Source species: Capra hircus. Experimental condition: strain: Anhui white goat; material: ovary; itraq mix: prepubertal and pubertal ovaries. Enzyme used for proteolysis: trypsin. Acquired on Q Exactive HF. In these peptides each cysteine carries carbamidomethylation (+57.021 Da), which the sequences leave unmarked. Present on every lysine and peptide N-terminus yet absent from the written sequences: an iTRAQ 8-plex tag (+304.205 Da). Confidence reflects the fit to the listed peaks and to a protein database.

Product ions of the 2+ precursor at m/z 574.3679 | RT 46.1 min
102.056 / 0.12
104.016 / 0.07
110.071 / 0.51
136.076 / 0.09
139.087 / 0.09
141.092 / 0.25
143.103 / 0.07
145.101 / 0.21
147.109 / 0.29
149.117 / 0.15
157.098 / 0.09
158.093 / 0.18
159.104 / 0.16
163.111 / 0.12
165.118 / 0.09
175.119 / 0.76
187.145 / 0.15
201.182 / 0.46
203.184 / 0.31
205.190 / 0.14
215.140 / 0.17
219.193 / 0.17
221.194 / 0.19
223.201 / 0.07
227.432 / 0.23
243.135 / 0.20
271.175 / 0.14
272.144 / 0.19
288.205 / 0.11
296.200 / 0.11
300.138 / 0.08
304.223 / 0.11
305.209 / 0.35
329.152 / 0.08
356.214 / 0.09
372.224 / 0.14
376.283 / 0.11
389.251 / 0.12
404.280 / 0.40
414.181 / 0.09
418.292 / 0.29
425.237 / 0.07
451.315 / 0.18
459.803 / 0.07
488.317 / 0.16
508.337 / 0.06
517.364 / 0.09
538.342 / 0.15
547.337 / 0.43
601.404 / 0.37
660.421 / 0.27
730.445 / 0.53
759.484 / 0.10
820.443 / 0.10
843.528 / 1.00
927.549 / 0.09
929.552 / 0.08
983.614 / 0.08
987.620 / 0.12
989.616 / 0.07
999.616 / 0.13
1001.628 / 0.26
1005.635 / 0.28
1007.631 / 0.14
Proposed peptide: IEIVTLR (99%)
Modified residues: only the fixed ones; Elemental formula: C45[13C]7H94N13[15N]O14; Error: -5.8 ppm; Explained intensity: 29%; Backbone bonds with an ion: 6 of 6; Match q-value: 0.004
Ions assigned:
102.056 / 0.12 [E immonium]
104.016 / 0.07 [unassigned]
110.071 / 0.51 [unassigned]
136.076 / 0.09 [unassigned]
139.087 / 0.09 [unassigned]
141.092 / 0.25 [unassigned]
143.103 / 0.07 [unassigned]
145.101 / 0.21 [unassigned]
147.109 / 0.29 [unassigned]
149.117 / 0.15 [unassigned]
157.098 / 0.09 [unassigned]
158.093 / 0.18 [y1-NH3]
159.104 / 0.16 [unassigned]
163.111 / 0.12 [unassigned]
165.118 / 0.09 [unassigned]
175.119 / 0.76 [y1]
187.145 / 0.15 [unassigned]
201.182 / 0.46 [unassigned]
203.184 / 0.31 [unassigned]
205.190 / 0.14 [unassigned]
215.140 / 0.17 [unassigned]
219.193 / 0.17 [unassigned]
221.194 / 0.19 [unassigned]
223.201 / 0.07 [unassigned]
227.432 / 0.23 [unassigned]
243.135 / 0.20 [unassigned]
271.175 / 0.14 [y2-NH3]
272.144 / 0.19 [unassigned]
288.205 / 0.11 [y2]
296.200 / 0.11 [unassigned]
300.138 / 0.08 [unassigned]
304.223 / 0.11 [unassigned]
305.209 / 0.35 [unassigned]
329.152 / 0.08 [unassigned]
356.214 / 0.09 [unassigned]
372.224 / 0.14 [y3-NH3]
376.283 / 0.11 [unassigned]
389.251 / 0.12 [y3]
404.280 / 0.40 [unassigned]
414.181 / 0.09 [unassigned]
418.292 / 0.29 [b1]
425.237 / 0.07 [unassigned]
451.315 / 0.18 [unassigned]
459.803 / 0.07 [unassigned]
488.317 / 0.16 [y4]
508.337 / 0.06 [unassigned]
517.364 / 0.09 [unassigned]
538.342 / 0.15 [unassigned]
547.337 / 0.43 [b2]
601.404 / 0.37 [y5]
660.421 / 0.27 [b3]
730.445 / 0.53 [y6]
759.484 / 0.10 [b4]
820.443 / 0.10 [unassigned]
843.528 / 1.00 [unassigned]
927.549 / 0.09 [unassigned]
929.552 / 0.08 [unassigned]
983.614 / 0.08 [unassigned]
987.620 / 0.12 [unassigned]
989.616 / 0.07 [unassigned]
999.616 / 0.13 [unassigned]
1001.628 / 0.26 [unassigned]
1005.635 / 0.28 [unassigned]
1007.631 / 0.14 [unassigned]